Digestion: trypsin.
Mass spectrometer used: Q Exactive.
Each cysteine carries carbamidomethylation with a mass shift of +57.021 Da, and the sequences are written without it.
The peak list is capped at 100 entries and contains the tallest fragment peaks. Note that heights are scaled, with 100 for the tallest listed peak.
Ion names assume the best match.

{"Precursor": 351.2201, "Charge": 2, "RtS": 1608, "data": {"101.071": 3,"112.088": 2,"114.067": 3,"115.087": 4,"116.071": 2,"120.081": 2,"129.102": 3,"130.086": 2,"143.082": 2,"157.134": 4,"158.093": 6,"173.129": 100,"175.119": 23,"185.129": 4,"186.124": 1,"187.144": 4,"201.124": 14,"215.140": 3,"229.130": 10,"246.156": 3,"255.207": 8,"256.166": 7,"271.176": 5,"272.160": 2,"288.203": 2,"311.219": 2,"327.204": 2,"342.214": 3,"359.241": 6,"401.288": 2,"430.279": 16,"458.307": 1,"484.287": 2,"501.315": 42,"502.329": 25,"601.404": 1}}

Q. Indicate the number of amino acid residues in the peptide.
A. Peptide length = 7 residues.

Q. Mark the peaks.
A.
  175.119 y1
  246.156 y2
  359.241 y3
  430.279 y4
  501.315 y5
  201.124 b2
  272.160 b3
  158.093 y1-NH3
  229.130 y2-NH3
  484.287 y5-NH3
  173.129 a2
  342.214 parent-H2O++
  115.087 internal AA-CO
  143.082 internal AA
  157.134 internal LA-CO
  185.129 internal LA
  256.166 internal LAA
  327.204 internal AAIA
  112.088 immonium R-NH3

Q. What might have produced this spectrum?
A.
1. SLAAIAR [99%]

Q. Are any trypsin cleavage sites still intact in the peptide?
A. No, none.